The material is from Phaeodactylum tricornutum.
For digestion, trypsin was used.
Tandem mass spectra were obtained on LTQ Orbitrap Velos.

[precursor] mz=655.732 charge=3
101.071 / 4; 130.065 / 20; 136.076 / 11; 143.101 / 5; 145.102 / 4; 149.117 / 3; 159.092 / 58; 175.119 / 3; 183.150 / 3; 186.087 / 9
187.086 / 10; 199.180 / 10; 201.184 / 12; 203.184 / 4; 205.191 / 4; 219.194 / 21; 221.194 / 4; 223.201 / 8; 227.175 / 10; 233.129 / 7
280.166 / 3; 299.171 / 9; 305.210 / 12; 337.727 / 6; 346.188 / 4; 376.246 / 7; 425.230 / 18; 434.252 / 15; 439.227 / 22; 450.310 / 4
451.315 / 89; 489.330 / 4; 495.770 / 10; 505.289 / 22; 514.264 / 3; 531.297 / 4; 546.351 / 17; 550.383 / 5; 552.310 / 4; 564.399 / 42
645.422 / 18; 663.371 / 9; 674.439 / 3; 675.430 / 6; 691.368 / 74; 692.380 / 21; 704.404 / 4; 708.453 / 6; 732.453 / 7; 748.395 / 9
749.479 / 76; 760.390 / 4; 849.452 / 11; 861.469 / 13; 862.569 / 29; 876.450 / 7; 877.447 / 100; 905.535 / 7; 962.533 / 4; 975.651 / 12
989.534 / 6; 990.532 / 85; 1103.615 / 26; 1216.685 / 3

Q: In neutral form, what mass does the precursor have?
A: (m/z − 1.00728) × 3 = 1964.174 Da.

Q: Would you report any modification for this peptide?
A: Yes. Modification entry: an iTRAQ 8-plex tag on the N-terminus and an iTRAQ 8-plex tag on K11.

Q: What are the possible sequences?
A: [iTRAQ8plex]-EAWWIILGQLK[iTRAQ8plex]
Chance of being right: 0.99
Alternatives: -

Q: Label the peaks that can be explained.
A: 101.071 imm Q; 159.092 imm W; 186.087 GQ internal; 199.180 II-CO internal; 227.175 II internal; 299.171 LGQ internal; 305.210 intact tag; 434.252 b1+; 451.315 y1+; 505.289 b2+; 564.399 y2+; 663.371 a3+; 675.430 y3-NH3+; 691.368 b3+; 732.453 y4-NH3+; 749.479 y4+; 849.452 a4+; 862.569 y5+; 877.447 b4+; 962.533 a5+; 975.651 y6+; 990.532 b5+; 1103.615 b6+; 1216.685 b7+

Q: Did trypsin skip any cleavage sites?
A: No missed cleavages.

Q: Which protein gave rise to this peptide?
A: J domain-containing protein (PHATRDRAFT_27039, B7FXR6), residues 479 to 489.

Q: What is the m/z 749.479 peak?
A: It is y4+ at m/z 749.479: the last 4 residues (GQLK), charge 1+.